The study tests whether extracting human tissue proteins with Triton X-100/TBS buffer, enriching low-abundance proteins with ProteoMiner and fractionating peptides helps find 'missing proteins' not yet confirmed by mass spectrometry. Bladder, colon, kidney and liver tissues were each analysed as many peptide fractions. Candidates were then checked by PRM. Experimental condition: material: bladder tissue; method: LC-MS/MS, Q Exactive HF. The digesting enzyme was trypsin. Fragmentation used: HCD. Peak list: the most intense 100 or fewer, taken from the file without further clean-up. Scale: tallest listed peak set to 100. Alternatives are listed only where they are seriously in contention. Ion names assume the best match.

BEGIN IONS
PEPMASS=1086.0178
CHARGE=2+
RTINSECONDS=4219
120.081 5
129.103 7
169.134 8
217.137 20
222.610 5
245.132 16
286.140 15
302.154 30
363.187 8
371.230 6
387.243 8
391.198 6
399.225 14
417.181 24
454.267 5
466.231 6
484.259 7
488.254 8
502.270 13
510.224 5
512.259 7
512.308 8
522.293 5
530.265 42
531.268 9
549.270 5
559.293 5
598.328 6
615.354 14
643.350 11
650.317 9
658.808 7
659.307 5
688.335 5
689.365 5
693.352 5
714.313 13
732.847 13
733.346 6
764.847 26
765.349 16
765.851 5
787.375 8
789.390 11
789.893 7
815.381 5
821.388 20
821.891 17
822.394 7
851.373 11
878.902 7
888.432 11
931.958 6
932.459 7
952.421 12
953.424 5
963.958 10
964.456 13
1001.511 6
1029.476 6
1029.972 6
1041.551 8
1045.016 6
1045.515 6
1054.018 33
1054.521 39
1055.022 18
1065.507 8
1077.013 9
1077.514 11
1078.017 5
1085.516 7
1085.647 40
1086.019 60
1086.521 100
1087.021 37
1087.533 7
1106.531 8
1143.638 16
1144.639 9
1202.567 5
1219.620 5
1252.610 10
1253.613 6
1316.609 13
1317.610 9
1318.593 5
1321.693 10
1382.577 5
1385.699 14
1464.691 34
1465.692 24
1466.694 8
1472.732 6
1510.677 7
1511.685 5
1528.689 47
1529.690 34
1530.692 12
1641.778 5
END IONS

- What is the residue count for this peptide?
  Residues: 20.

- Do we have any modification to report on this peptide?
  Yes, the following: oxidation on M17.

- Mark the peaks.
  363.187 y3, 510.224 y4, 714.313 y6, 851.373 y7, 952.421 y8, 1065.507 y9, 1202.567 y10, 1316.609 y12, 658.808 y12^2+, 1528.689 y14, 764.847 y14^2+, 1641.778 y15, 821.388 y15^2+, 878.902 y16^2+, 963.958 y18^2+, 1029.476 y19^2+, 245.132 b2, 302.154 b3, 530.265 b5, 643.350 b6, 1106.531 b11, 1219.620 b12, 129.103 y1-H2O, 650.317 y6-CH4SO, 787.375 y7-CH4SO, 1001.511 y9-CH4SO, 1252.610 y12-CH4SO, 1464.691 y14-CH4SO, 1510.677 y14-H2O, 732.847 y14-CH4SO^2+, 789.390 y15-CH4SO^2+, 931.958 y18-CH4SO^2+, 512.259 b5-H2O, 217.137 a2, 502.270 a5, 615.354 a6, 1054.018 precursor-CH4SO^2+, 1077.013 precursor-H2O^2+, 1086.019 precursor^2+, 286.140 int GLD, 399.225 int GLDL, 417.181 int MGLD, 120.081 Imm-F, 531.268 b5 13C, 659.307 y12^2+ 13C, 733.346 y14-CH4SO^2+ 13C, 765.349 y14^2+ 13C, 765.851 y14^2+ 13C2, 789.893 y15-CH4SO^2+ 13C, 821.891 y15^2+ 13C, 822.394 y15^2+ 13C2, 932.459 y18-CH4SO^2+ 13C, 953.424 y8 13C, 964.456 y18^2+ 13C, 1029.972 y19^2+ 13C, 1054.521 precursor-CH4SO^2+ 13C, 1055.022 precursor-CH4SO^2+ 13C2, 1077.514 precursor-H2O^2+ 13C, 1078.017 precursor-H2O^2+ 13C2, 1086.521 precursor^2+ 13C, 1087.021 precursor^2+ 13C2, 1253.613 y12-CH4SO 13C, 1317.610 y12 13C, 1465.692 y14-CH4SO 13C, 1466.694 y14-CH4SO 13C2, 1511.685 y14-H2O 13C, 1529.690 y14 13C, 1530.692 y14 13C2

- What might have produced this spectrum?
  IMGLDLPDGGHLTHGFM(+15.99)TDK - 99%

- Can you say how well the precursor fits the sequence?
  Calculation gives m/z 1086.0166, hence an error of +1.1 ppm.

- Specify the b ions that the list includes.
  b2, b3, b5, b6, b11 and b12.

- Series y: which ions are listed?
  y3, y4, y6, y7, y8, y9, y10, y12, y14, y15, y16, y18 and y19.